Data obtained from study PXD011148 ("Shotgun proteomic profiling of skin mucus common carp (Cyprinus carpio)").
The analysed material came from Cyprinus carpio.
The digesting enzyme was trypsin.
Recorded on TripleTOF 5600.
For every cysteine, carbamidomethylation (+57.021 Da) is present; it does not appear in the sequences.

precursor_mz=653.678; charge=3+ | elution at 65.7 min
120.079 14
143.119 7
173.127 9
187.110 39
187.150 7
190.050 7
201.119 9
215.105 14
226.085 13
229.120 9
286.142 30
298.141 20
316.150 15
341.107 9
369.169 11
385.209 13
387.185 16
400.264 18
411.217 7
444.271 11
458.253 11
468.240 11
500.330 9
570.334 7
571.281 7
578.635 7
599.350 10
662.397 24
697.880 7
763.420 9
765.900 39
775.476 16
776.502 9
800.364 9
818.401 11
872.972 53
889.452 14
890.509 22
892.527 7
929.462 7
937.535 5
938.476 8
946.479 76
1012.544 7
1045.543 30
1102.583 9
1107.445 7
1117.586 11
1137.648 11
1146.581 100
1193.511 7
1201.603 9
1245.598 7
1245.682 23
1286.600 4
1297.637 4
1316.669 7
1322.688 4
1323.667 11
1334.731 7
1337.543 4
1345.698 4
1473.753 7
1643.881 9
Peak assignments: y7 889.452 | y8 946.479 | y9 1045.543 | y10 1146.581 | y11 1245.682 | y13 1473.753 | y14^2+ 765.900 | y15 1643.881 | y16^2+ 872.972 | b2 215.105 | b3 316.150 | y8-17 929.462 | b3-18 298.141 | b4-18 411.217 | b5-18 468.240 | a2 187.110 | int. DI 229.120 | int. GDIV 385.209 | int. TLGD 387.185
Peptide: DVTLGDIVTVGECRPLSK
Match confidence: near certain, 99%
Elemental formula: C83H143N23O29S; Monoisotopic mass: 1958.0143 Da; Intensity explained: 53%